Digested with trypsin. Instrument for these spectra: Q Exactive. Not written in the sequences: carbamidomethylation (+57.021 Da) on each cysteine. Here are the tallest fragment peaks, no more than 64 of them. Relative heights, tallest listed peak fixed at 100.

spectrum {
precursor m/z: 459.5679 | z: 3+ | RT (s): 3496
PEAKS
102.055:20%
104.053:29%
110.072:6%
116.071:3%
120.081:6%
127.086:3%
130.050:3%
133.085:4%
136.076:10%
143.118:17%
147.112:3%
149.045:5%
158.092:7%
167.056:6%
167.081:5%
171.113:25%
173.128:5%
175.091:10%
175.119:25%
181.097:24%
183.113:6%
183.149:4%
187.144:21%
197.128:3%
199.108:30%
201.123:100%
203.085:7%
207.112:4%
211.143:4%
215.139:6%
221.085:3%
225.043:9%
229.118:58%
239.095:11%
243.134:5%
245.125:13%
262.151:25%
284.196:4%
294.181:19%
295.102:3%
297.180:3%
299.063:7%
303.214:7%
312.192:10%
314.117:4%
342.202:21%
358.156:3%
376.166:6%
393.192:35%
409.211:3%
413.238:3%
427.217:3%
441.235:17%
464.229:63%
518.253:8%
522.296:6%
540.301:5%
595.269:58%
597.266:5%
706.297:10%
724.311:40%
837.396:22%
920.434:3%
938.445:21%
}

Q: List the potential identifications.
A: DLLPTIEMAMSR
Probability: 99%

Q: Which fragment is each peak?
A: 175.12 y1+ | 262.15 y2+ | 393.19 y3+ | 464.23 y4+ | 595.27 y5+ | 724.31 y6+ | 837.40 y7+ | 938.45 y8+ | 518.25 y9++ | 229.12 b2+ | 342.20 b3+ | 540.30 b5+ | 158.09 y1-NH3+ | 245.13 y2-NH3+ | 376.17 y3-NH3+ | 706.30 y6-H2O+ | 920.43 y8-H2O+ | 522.30 b5-H2O+ | 201.12 a2+ | 171.11 internal-PT-CO | 175.09 internal-MA-CO | 181.10 internal-PT-H2O | 183.15 internal-LP-CO | 187.14 internal-TI-CO | 197.13 internal-TI-H2O | 199.11 internal-PT | 203.09 internal-MA | 211.14 internal-LP | 215.14 internal-TI | 243.13 internal-IE | 294.18 internal-LPT-H2O | 312.19 internal-LPT | 441.24 internal-PTIE | 102.06 imm E | 104.05 imm M

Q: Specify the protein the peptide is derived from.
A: Transcriptional regulatory protein PdtaR (FRAAL4619, Q0RGX5), residues 115 to 126.